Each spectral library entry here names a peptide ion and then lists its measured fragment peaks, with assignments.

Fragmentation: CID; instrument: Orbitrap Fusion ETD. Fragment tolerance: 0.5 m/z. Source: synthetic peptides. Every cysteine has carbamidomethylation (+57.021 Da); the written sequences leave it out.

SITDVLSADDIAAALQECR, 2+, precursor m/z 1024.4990
```
[464.20, 188] = y3
[498.19, 190] = b5-H2O
[516.29, 166] = b5
[592.24, 528] = y4
[593.18, 240] = y4 13C
[609.24, 176]
[610.31, 135]
[611.26, 135] = b6-H2O
[703.36, 151]
[705.32, 760] = y5
[706.30, 265] = y5 13C
[718.36, 120]
[751.44, 119]
[763.47, 123]
[769.36, 220] = b8-H2O
[770.31, 126] = b8-H2O 13C
[776.35, 899] = y6
[777.33, 254] = y6 13C
[779.43, 233]
[780.40, 256]
[781.40, 144]
[837.62, 132]
[847.39, 999] = y7
[848.38, 362] = y7 13C
[849.36, 127]
[850.52, 176]
[889.34, 267]
[890.37, 237]
[892.49, 166]
[893.54, 303]
[894.43, 271]
[895.45, 131]
[918.43, 828] = y8
[919.44, 411] = y8 13C
[924.52, 170] = y17(2+)
[931.44, 138]
[932.45, 118]
[949.41, 220]
[950.38, 164]
[951.52, 165]
[960.53, 261]
[979.70, 159]
[980.62, 160]
[981.75, 247]
[982.55, 250]
[984.69, 163]
[988.51, 122]
[992.33, 144]
[993.22, 307]
[994.54, 124]
[996.76, 721]
[997.57, 267]
[998.45, 123]
[999.43, 125] = b10-H2O
[1000.62, 153]
[1001.61, 170]
[1002.51, 328]
[1006.64, 634]
[1007.59, 410]
[1008.61, 120]
[1015.68, 503] = precursor-H2O(2+)
[1077.55, 147]
[1112.54, 203] = b11-H2O
[1113.66, 224]
[1130.47, 204] = b11
[1131.47, 121] = b11 13C
[1146.52, 169] = y10
[1147.54, 129] = y10 13C
[1183.52, 249] = b12-H2O
[1184.56, 192] = b12-H2O 13C
[1201.54, 273] = b12
[1202.58, 177] = b12 13C
[1254.58, 197] = b13-H2O
[1255.50, 158] = b13-H2O 13C
[1261.54, 458] = y11
[1262.55, 392] = y11 13C
[1272.54, 266] = b13
[1273.64, 234] = b13 13C
[1302.68, 226]
[1303.70, 141]
[1325.55, 258]
[1326.62, 202]
[1332.63, 228] = y12
[1333.59, 263]
[1343.66, 213] = b14
[1344.62, 240]
[1346.67, 127]
[1419.60, 644] = y13
[1420.63, 392] = y13 13C
[1421.67, 212]
[1438.62, 149]
[1439.61, 162]
[1440.57, 119]
[1456.69, 242] = b15
[1457.61, 142] = b15 13C
[1516.68, 235]
[1532.69, 189] = y14
[1533.70, 178] = y14 13C
[1584.75, 121] = b16
[1585.74, 131] = b16 13C
```
Reliability: 99%

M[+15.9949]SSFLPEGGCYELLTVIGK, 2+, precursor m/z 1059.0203
```
[317.29, 18]
[400.22, 10]
[416.32, 21] = y4
[417.25, 13]
[423.24, 12]
[435.26, 11]
[451.17, 42] = b4-H2O
[469.22, 22] = b4
[500.24, 23] = y5-NH3
[501.20, 12]
[517.32, 46] = y5
[518.23, 51] = y9(2+)
[519.20, 32]
[529.20, 15]
[536.25, 16]
[537.23, 17]
[546.18, 34]
[547.20, 42]
[554.27, 43] = a5
[555.26, 13]
[564.22, 100] = b5-H2O
[565.20, 27]
[582.26, 125] = b5
[583.21, 38] = b5 13C
[630.45, 20]
[631.41, 11]
[743.49, 21] = y7
[744.40, 18]
[768.59, 143] = y14(2+)
[769.38, 16]
[808.39, 18]
[825.18, 65] = y15(2+)
[842.61, 22]
[865.29, 11]
[872.56, 16] = y8
[892.18, 38]
[898.64, 18]
[942.24, 18]
[1018.26, 13]
[1019.36, 13]
[1026.93, 23]
[1027.63, 44]
[1031.26, 16]
[1035.61, 24] = y9
[1036.67, 12] = y9 13C
[1041.31, 18]
[1102.50, 13]
[1195.59, 16]
[1196.67, 12]
[1201.58, 11]
[1252.59, 37] = y11
[1253.61, 31] = y11 13C
[1309.64, 99] = y12
[1310.59, 77] = y12 13C
[1311.60, 13]
[1374.46, 16] = b12
[1375.52, 13] = b12 13C
[1438.67, 21] = y13
[1439.67, 19] = y13 13C
[1487.57, 20] = b13
[1488.59, 16] = b13 13C
[1517.65, 16]
[1518.64, 16]
[1535.74, 980] = y14
[1536.65, 999] = y14 13C
[1537.67, 221]
[1538.79, 13]
[1600.66, 29] = b14
[1601.62, 26] = b14 13C
[1648.81, 60] = y15
[1649.78, 67] = y15 13C
[1650.78, 16]
[1701.68, 18] = b15
[1702.67, 17] = b15 13C
[1782.69, 17]
[1783.72, 17]
[1795.80, 11]
[1796.86, 21]
[1800.67, 21] = b16
[1801.75, 31]
[1802.74, 11]
[1913.74, 22] = b17
[1914.71, 31] = b17 13C
```
Reliability: 99%